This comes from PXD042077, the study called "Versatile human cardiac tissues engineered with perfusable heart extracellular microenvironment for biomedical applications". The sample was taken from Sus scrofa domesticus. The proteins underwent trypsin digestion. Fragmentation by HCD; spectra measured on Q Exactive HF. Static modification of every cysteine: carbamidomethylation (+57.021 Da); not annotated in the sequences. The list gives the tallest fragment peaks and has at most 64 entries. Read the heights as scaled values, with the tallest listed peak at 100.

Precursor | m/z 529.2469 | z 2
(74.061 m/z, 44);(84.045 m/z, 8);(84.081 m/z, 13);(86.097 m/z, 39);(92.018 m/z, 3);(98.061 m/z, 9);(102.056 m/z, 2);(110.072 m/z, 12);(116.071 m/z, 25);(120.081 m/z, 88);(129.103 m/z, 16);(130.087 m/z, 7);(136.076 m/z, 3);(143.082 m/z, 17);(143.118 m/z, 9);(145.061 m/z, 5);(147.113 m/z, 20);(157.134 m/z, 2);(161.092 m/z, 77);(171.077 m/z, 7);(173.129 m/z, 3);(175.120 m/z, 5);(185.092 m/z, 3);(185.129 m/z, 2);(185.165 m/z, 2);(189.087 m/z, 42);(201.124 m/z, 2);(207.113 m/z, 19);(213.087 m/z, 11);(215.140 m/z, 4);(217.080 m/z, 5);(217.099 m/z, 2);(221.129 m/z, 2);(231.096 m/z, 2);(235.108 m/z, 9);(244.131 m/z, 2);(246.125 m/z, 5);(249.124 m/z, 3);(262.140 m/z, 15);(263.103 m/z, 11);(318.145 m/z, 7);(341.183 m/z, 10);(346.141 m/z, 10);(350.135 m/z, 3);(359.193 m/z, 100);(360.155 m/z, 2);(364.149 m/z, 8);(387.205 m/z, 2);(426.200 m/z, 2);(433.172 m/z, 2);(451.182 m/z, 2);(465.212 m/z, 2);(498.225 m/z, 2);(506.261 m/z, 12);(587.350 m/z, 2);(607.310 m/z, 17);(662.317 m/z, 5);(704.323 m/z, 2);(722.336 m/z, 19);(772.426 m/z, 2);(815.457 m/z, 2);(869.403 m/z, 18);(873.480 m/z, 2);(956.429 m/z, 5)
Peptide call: TSFDTFPDK (near certain, 99%)
Calculated monoisotopic mass: 1056.4764 Da | Intensity explained: 78% | Cleavages seen: 8 of 8 | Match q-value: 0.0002 | Measured neutral mass: 1056.479 Da | Stretches of unproven order: none
Assignments:
(74.061 m/z, 44) "a1+";(84.045 m/z, 8) "none";(84.081 m/z, 13) "imm(K-NH3)";(86.097 m/z, 39) "none";(92.018 m/z, 3) "none";(98.061 m/z, 9) "none";(102.056 m/z, 2) "none";(110.072 m/z, 12) "none";(116.071 m/z, 25) "none";(120.081 m/z, 88) "imm(F)";(129.103 m/z, 16) "y1-H2O+";(130.087 m/z, 7) "y1-NH3+";(136.076 m/z, 3) "none";(143.082 m/z, 17) "none";(143.118 m/z, 9) "none";(145.061 m/z, 5) "none";(147.113 m/z, 20) "y1+";(157.134 m/z, 2) "none";(161.092 m/z, 77) "a2+";(171.077 m/z, 7) "b2-H2O+";(173.129 m/z, 3) "none";(175.120 m/z, 5) "none";(185.092 m/z, 3) "int PD-CO";(185.129 m/z, 2) "none";(185.165 m/z, 2) "none";(189.087 m/z, 42) "b2+";(201.124 m/z, 2) "none";(207.113 m/z, 19) "int SF-CO";(213.087 m/z, 11) "int PD";(215.140 m/z, 4) "none";(217.080 m/z, 5) "int DT";(217.099 m/z, 2) "int SF-H2O";(221.129 m/z, 2) "int TF-CO";(231.096 m/z, 2) "none";(235.108 m/z, 9) "int SF";(244.131 m/z, 2) "y2-H2O+";(246.125 m/z, 5) "none";(249.124 m/z, 3) "int TF";(262.140 m/z, 15) "y2+";(263.103 m/z, 11) "int FD";(318.145 m/z, 7) "b3-H2O+";(341.183 m/z, 10) "y3-H2O+";(346.141 m/z, 10) "int FDT-H2O";(350.135 m/z, 3) "int SFD";(359.193 m/z, 100) "y3+";(360.155 m/z, 2) "int FPD";(364.149 m/z, 8) "int FDT";(387.205 m/z, 2) "none";(426.200 m/z, 2) "y7-H2O++";(433.172 m/z, 2) "b4-H2O+";(451.182 m/z, 2) "b4+";(465.212 m/z, 2) "none";(498.225 m/z, 2) "none";(506.261 m/z, 12) "y4+";(587.350 m/z, 2) "none";(607.310 m/z, 17) "y5+";(662.317 m/z, 5) "none";(704.323 m/z, 2) "y6-H2O+";(722.336 m/z, 19) "y6+";(772.426 m/z, 2) "none";(815.457 m/z, 2) "none";(869.403 m/z, 18) "y7+";(873.480 m/z, 2) "none";(956.429 m/z, 5) "y8+"